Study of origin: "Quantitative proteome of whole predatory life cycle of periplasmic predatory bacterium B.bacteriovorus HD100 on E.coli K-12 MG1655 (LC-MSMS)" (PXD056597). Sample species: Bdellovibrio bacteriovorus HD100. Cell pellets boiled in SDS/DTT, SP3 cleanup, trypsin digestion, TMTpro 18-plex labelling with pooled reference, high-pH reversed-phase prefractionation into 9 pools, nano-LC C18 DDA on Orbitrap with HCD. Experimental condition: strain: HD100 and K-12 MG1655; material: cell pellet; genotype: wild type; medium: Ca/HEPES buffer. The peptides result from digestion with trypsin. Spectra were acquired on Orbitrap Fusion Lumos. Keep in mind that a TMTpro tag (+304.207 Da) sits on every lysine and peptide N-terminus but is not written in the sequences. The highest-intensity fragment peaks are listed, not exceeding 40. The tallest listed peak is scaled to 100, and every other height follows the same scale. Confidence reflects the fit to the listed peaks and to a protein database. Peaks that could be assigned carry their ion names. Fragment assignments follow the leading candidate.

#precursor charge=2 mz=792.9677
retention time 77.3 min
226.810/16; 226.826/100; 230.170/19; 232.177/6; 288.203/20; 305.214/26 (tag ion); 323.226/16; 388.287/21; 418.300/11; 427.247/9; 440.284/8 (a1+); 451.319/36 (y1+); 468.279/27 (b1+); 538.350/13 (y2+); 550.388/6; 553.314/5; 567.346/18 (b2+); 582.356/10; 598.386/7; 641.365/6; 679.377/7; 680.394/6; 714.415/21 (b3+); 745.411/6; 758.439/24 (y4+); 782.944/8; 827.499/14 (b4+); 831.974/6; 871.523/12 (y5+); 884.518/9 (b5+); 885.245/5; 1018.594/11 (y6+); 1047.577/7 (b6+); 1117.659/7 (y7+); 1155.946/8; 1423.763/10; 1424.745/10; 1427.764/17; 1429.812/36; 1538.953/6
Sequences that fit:
  YVFLGYSK [firm, 99%]
PTMs: only the fixed ones; Formula: C65[13C]14H119N11[15N]4O18; Share of listed intensity explained: 39%; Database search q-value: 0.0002; Source protein: Uncharacterized protein (Bd1012, Q6MP53); Taxon: Bdellovibrio bacteriovorus